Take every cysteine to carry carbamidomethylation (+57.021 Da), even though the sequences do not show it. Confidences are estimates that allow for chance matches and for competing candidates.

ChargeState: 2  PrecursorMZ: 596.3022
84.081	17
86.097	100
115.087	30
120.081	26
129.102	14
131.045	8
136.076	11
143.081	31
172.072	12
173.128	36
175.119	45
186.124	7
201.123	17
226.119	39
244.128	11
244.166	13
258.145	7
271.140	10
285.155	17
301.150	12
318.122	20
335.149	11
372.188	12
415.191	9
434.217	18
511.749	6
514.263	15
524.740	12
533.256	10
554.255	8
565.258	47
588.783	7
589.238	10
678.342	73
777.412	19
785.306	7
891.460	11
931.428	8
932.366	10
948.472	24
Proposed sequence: [Carbamyl]-SLGNVIMVCR 99%
Modified residues: carbamylation on the N-terminus
Error: -0.1 ppm
Bond coverage: 9 of 9
Source protein: Complement factor H (CFH, P08603)
Peak annotations: imm(L/I) at 86.10, b1 at 131.05, int(GN) at 172.07, y1 at 175.12, b2-H2O at 226.12, b2 at 244.13, int(GNV) at 271.14, int(LGN) at 285.16, b3 at 301.15, y2-NH3 at 318.12, y2 at 335.15, b4 at 415.19, y3 at 434.22, b5 at 514.26, y4 at 565.26, y5 at 678.34, y6 at 777.41, y7 at 891.46, y8 at 948.47

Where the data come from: Species: Homo sapiens. Conditions of this sample: material: lung tissue; clinical group: lung squamous cell carcinoma tumor; method: label-free LC-MS/MS, Q Exactive, basic reversed-phase fractionation; fraction: bRPLC fraction 12. The peptides result from digestion with trypsin. Peptides were fragmented with HCD.